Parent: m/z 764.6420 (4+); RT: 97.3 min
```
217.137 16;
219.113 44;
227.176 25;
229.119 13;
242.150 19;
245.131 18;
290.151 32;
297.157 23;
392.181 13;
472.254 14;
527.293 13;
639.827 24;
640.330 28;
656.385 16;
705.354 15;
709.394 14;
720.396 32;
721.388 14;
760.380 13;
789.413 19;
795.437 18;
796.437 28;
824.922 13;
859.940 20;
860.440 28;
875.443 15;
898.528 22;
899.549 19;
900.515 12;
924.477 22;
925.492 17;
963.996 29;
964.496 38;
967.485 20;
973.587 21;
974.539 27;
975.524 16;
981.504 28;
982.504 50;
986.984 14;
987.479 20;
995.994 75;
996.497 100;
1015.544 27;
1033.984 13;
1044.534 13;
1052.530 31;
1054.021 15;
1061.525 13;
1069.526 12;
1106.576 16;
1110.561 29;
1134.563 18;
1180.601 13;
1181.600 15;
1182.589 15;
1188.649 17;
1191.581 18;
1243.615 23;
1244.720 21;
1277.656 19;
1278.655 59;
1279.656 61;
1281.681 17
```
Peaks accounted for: y5 (527.29) | y10 (1106.58) | y11 (1243.62) | y13++ (760.38) | y15++ (859.94) | y17++ (967.49) | y18++ (995.99) | y19++ (1052.53) | y21++ (1191.58) | b2 (219.11) | b3 (290.15) | b8 (789.41) | y18-CH4SO++ (964.00) | y18-H2O++ (986.98) | y18-NH3++ (987.48) | y21-H2O++ (1182.59) | b7-H2O (656.39) | internal-LDY (392.18) | y15++ M+1 (860.44) | y18-CH4SO++ M+1 (964.50) | y18++ M+1 (996.50)
Assignment: AFAASLLDYIGSQAQYLHTFM[Oxidation]AITHAAK (prob. 90%)
Modified residues: oxidation on M21
Mass error: +3.8 ppm
Matched intensity: 39%
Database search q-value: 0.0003
Taxon: Homo sapiens
Neutral mass: 3054.539 Da
Residues whose order the peaks leave open: A1-F2, A4-L7, S12-Q13, A14-Q15, Y16-L17, T19-I23, T24-K28

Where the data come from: The sample analysed here came from Homo sapiens. Sample conditions: material: anti-Flag immunoprecipitate from whole-cell lysate; extract: Flag affinity pull-down, SDS-PAGE gel bands. Proteolysis: trypsin. Fragmentation by HCD; spectra measured on Q Exactive HF.